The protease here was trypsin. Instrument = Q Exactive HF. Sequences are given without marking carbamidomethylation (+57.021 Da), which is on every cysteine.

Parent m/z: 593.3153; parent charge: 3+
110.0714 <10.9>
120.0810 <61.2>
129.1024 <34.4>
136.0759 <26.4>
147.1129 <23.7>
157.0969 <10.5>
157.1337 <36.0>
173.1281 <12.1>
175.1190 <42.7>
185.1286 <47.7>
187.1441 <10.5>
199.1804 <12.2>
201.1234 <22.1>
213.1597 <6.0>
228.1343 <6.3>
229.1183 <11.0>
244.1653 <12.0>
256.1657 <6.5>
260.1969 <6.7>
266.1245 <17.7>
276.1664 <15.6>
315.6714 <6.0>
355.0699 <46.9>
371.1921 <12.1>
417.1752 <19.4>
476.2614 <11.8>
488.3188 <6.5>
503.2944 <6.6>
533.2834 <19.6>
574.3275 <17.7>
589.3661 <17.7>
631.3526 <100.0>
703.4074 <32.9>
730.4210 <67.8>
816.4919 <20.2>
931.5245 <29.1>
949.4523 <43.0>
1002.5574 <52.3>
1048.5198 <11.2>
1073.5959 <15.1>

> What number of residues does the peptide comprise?
Residues: 17.

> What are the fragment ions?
{"y1+ +R": 175.1190, "y2+ +T": 276.1664, "y4+ +QV": 503.2944, "y5+ +A": 574.3275, "y6+ +G": 631.3526, "y7+ +V": 730.4210, "b2+ +HQ": 266.1245, "b4+ +PI": 476.2614, "b5+ +G": 533.2834, "b6++ +P": 315.6714, "b9+ +FDG": 949.4523, "b10+ +V": 1048.5198, "int. GV-CO": 129.1024, "int. GV": 157.0969, "int. VT-CO": 173.1281, "int. VT": 201.1234, "int. QV": 228.1343, "int. GVV": 256.1657, "int. DGVV": 371.1921, "int. GPFD": 417.1752, "H immonium": 110.0714, "F immonium": 120.0810}

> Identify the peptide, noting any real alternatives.
HQPIGPFDGVVGAQVTR (99%)